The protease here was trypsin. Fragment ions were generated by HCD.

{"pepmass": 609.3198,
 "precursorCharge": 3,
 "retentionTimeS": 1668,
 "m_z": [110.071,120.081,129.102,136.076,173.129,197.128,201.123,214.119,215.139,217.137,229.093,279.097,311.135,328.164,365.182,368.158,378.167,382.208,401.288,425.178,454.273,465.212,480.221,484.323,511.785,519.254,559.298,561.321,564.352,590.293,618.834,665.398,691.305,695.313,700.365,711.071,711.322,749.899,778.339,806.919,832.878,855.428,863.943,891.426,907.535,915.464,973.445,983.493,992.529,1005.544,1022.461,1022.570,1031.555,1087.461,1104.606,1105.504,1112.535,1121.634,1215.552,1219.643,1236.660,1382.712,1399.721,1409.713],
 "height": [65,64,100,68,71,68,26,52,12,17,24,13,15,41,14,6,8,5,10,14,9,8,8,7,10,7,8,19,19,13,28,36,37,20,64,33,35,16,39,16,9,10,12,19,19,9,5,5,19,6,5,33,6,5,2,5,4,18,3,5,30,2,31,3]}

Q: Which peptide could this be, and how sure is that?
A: VNNVYDVDNKTYLIR 0.99

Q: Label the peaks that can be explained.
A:
136.076: Imm-Y
214.119: b2
229.093: internal NN
279.097: internal YD
311.135: b3-17
328.164: b3
378.167: internal VYD
401.288: y3
454.273: y7^2
511.785: y8^2
561.321: y9^2
564.352: y4
590.293: b5
618.834: y10^2
665.398: y5
700.365: y11^2
749.899: y12^2
806.919: y13^2
855.428: y14-17^2
863.943: y14^2
907.535: y7
1005.544: y8-17
1022.570: y8
1104.606: y9-17
1121.634: y9
1219.643: y10-17
1236.660: y10
1399.721: y11

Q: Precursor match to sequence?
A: Using the theoretical m/z of 609.3196, one obtains an error of +0.3 ppm.

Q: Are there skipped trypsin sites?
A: Number missed: 1, directly after K10.

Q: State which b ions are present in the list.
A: b2, b3 and b5.